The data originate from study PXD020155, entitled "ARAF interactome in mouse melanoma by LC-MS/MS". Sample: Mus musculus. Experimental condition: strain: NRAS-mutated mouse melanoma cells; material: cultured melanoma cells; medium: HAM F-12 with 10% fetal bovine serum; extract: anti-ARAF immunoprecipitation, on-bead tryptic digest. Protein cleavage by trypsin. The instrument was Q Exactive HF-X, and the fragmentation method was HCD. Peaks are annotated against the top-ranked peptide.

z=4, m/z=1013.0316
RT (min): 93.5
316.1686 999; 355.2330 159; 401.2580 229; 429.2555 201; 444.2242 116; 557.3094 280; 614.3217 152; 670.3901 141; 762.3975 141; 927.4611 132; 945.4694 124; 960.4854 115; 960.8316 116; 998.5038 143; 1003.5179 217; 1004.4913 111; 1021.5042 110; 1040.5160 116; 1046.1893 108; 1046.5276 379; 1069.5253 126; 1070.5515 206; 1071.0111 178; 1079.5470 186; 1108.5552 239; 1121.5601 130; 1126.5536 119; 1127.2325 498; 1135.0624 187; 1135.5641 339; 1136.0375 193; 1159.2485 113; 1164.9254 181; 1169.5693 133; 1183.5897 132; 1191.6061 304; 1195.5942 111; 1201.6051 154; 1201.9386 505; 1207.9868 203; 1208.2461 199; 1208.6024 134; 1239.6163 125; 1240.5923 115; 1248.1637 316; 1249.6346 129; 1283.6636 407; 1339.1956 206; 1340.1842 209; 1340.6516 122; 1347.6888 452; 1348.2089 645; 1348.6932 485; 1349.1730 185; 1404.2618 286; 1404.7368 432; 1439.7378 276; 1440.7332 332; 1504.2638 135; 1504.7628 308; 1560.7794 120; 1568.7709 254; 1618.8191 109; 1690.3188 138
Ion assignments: 762.40 y13(2+) | 945.47 y16(2+) | 1070.55 y18(2+) | 1135.06 y19(2+) | 1191.61 y20(2+) | 1248.16 y21(2+) | 1283.66 y22(2+) | 1347.69 y23(2+) | 1404.26 y24(2+) | 1439.74 y25(2+) | 1504.26 y26(2+) | 1568.77 y27(2+) | 1046.19 y27(3+) | 1127.23 y30(3+) | 1164.93 y31(3+) | 316.17 b3 | 429.26 b4 | 557.31 b5 | 670.39 b6 | 1348.69 b25(2+) | 1126.55 y19-NH3(2+) | 1239.62 y21-NH3(2+) | 1339.20 y23-NH3(2+) | 1340.18 b25-NH3(2+) | 1404.74 b26-NH3(2+) | 401.26 a4 | 355.23 internal LIQ | 1046.53 y27(3+) M+1 | 1135.56 y19(2+) M+1 | 1504.76 y26(2+) M+1
Call: MALIQLGSVEEAIQALIELHNHDLGENHHLRVSFSK - 0.90
Calculated mass: 4048.0953 Da; Precursor mass error: +0.5 ppm; Matched intensity: 59%; Bond coverage: 17 of 35; Source protein: Polypyrimidine tract-binding protein 3 (Ptbp3, Q8BHD7); Organism: Mus musculus; Measured neutral mass: 4048.097 Da; Order not fixed by the main ion series: M1-L3, G7-V9, L19-H20, N21-D23, L24-G25, E26-K36